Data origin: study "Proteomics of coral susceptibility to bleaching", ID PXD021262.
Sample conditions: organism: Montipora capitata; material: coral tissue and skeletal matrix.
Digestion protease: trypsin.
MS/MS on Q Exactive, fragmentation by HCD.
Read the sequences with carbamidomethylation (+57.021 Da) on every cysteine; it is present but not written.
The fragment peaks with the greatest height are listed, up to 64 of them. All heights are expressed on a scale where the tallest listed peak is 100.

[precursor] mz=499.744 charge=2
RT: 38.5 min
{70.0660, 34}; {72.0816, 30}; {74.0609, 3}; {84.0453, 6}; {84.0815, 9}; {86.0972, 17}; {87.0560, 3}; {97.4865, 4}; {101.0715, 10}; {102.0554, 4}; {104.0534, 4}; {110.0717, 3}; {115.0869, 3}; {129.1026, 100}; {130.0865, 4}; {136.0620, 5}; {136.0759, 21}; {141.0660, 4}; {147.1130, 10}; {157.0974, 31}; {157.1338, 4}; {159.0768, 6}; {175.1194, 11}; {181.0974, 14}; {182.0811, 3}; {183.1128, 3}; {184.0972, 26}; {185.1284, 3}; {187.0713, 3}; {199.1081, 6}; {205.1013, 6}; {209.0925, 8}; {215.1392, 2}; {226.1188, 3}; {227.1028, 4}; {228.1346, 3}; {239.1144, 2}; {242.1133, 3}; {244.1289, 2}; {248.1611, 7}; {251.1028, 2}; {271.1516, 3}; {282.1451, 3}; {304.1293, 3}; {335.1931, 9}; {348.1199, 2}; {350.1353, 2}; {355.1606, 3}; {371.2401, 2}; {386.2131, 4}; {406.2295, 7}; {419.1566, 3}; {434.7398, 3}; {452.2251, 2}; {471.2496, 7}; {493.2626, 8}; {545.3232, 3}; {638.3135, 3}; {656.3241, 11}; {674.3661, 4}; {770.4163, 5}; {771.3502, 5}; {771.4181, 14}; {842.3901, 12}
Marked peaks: y1 +K at 147.1130; y2 +T at 248.1611; y3 +S at 335.1931; y4 +A at 406.2295; y5 +S at 493.2626; y6 +Y at 656.3241; y7 +D at 771.3502; y8 +A at 842.3901; b2 +GV at 157.0974; b3 +A at 228.1346; y1-NH3 at 130.0865; y6-H2O at 638.3135; a2 at 129.1026; internal-SA-H2O at 141.0660; internal-SA at 159.0768; internal-AD at 187.0713; internal-YS at 251.1028; internal-ADY at 350.1353; V immonium at 72.0816; T immonium at 74.0609; K-NH3 immonium at 84.0815; Y immonium at 136.0759
Likeliest peptide: GVADYSASTK, probability 99%
Formula: C42H67N11O17; Cleavages seen: 8 of 9; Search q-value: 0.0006; Observed mass: 997.473 Da; Residues the ladder does not order: G1-V2